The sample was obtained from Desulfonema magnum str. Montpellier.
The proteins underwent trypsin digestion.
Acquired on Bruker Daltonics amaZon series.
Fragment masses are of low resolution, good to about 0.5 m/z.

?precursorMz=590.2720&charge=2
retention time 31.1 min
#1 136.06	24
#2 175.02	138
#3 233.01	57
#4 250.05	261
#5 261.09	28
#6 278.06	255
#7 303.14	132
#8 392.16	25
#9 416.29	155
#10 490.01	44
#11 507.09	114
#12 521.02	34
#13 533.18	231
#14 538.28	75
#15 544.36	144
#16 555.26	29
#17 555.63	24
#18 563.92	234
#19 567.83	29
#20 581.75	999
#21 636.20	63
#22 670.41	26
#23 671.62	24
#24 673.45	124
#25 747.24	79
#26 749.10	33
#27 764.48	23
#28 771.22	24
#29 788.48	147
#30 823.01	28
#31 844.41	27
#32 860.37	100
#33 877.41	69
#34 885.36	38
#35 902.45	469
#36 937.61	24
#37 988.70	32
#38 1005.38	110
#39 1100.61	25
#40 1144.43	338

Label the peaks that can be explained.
[(175.02, "y1 +R"), (303.14, "y2 +Q"), (416.29, "y3 +L"), (544.36, "y4 +Q"), (673.45, "y5 +E"), (788.48, "y6 +D"), (902.45, "y7 +N"), (533.18, "y8^2 +Y"), (278.06, "b2 +NY"), (392.16, "b3 +N"), (507.09, "b4 +D"), (636.20, "b5 +E"), (877.41, "b7 +QL"), (1005.38, "b8 +Q"), (885.36, "y7-NH3"), (261.09, "b2-NH3"), (490.01, "b4-NH3"), (747.24, "b6-NH3"), (860.37, "b7-NH3"), (250.05, "a2"), (581.75, "precursor-H2O^2"), (136.06, "immonium Y")]

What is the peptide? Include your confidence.
NYNDEQLQR (confidence 0.99)